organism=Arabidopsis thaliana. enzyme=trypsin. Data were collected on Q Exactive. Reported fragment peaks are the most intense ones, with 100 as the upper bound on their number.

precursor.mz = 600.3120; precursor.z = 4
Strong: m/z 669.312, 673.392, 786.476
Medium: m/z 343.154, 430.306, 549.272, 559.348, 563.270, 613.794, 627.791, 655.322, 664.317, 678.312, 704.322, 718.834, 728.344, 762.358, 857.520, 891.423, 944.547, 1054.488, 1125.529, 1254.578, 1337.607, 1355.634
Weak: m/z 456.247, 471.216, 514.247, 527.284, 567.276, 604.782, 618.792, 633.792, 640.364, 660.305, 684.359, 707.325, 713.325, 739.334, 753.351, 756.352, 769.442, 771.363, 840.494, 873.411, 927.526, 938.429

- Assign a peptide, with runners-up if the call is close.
  - SPSQAEKYYAETVSALNEVLAK, probability 0.99

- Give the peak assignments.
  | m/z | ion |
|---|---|
| 430.306 | y4 |
| 456.247 | int. LNEV |
| 559.348 | y5 |
| 563.270 | b10^2 |
| 627.791 | b11^2 |
| 669.312 | b12-18^2 |
| 673.392 | y6 |
| 678.312 | b12^2 |
| 718.834 | b13-18^2 |
| 762.358 | b14-18^2 |
| 769.442 | y7-17 |
| 771.363 | b14^2 |
| 786.476 | y7 |
| 840.494 | y8-17 |
| 857.520 | y8 |
| 873.411 | b8-18 |
| 891.423 | b8 |
| 927.526 | y9-17 |
| 944.547 | y9 |
| 1054.488 | b9 |
| 1125.529 | b10 |
| 1254.578 | b11 |
| 1337.607 | b12-18 |
| 1355.634 | b12 |

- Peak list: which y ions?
  y4, y5, y6, y7, y8 and y9.

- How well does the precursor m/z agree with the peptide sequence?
  Referenced to the computed m/z of 600.3089, the error is +5.2 ppm.

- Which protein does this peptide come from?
  Oxygen-evolving enhancer protein 3-1, chloroplastic (PSBQ1, Q9XFT3), residues 201 to 222 (not unique: other genes encoding it, 3).